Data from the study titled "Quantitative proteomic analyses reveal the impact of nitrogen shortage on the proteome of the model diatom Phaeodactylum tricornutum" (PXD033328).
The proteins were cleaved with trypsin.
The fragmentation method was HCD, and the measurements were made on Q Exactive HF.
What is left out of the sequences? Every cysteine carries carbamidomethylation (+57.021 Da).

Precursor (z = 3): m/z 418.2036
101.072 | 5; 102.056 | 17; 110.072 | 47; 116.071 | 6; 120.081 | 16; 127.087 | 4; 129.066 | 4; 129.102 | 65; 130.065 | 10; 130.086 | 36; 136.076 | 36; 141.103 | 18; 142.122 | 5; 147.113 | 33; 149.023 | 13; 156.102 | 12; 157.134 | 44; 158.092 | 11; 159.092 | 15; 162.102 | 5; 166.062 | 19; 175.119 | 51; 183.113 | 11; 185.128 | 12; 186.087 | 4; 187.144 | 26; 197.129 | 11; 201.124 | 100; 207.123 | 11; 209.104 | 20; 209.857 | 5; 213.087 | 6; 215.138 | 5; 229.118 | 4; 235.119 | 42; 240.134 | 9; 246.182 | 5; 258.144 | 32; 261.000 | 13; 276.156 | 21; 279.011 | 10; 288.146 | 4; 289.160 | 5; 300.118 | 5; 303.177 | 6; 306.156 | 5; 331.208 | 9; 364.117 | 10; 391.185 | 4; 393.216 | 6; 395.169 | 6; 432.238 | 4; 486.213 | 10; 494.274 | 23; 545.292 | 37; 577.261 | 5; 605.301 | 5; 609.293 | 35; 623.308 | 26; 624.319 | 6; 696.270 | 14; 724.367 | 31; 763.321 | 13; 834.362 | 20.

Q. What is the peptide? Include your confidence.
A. LAPHAGEWDEK [almost certain, 99%]

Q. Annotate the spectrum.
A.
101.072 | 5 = ?; 102.056 | 17 = Imm-E; 110.072 | 47 = Imm-H; 116.071 | 6 = ?; 120.081 | 16 = ?; 127.087 | 4 = ?; 129.066 | 4 = ?; 129.102 | 65 = y(1)-H2O+; 130.065 | 10 = ?; 130.086 | 36 = y(1)-NH3+; 136.076 | 36 = ?; 141.103 | 18 = ?; 142.122 | 5 = ?; 147.113 | 33 = y(1)+; 149.023 | 13 = ?; 156.102 | 12 = ?; 157.134 | 44 = a(2)+; 158.092 | 11 = ?; 159.092 | 15 = Imm-W; 162.102 | 5 = ?; 166.062 | 19 = ?; 175.119 | 51 = ?; 183.113 | 11 = ?; 185.128 | 12 = b(2)+; 186.087 | 4 = ?; 187.144 | 26 = ?; 197.129 | 11 = ?; 201.124 | 100 = ?; 207.123 | 11 = ?; 209.104 | 20 = ?; 209.857 | 5 = ?; 213.087 | 6 = ?; 215.138 | 5 = ?; 229.118 | 4 = ?; 235.119 | 42 = ?; 240.134 | 9 = ?; 246.182 | 5 = ?; 258.144 | 32 = y(2)-H2O+; 261.000 | 13 = ?; 276.156 | 21 = y(2)+; 279.011 | 10 = ?; 288.146 | 4 = ?; 289.160 | 5 = ?; 300.118 | 5 = ?; 303.177 | 6 = ?; 306.156 | 5 = internal-APH; 331.208 | 9 = ?; 364.117 | 10 = ?; 391.185 | 4 = y(3)+; 393.216 | 6 = ?; 395.169 | 6 = internal-HAGE; 432.238 | 4 = ?; 486.213 | 10 = y(8)++; 494.274 | 23 = ?; 545.292 | 37 = ?; 577.261 | 5 = y(4)+; 605.301 | 5 = ?; 609.293 | 35 = ?; 623.308 | 26 = ?; 624.319 | 6 = ?; 696.270 | 14 = ?; 724.367 | 31 = ?; 763.321 | 13 = y(6)+; 834.362 | 20 = y(7)+.

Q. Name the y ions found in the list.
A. y1, y2, y3, y4, y6, y7 and y8.

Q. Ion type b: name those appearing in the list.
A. b2.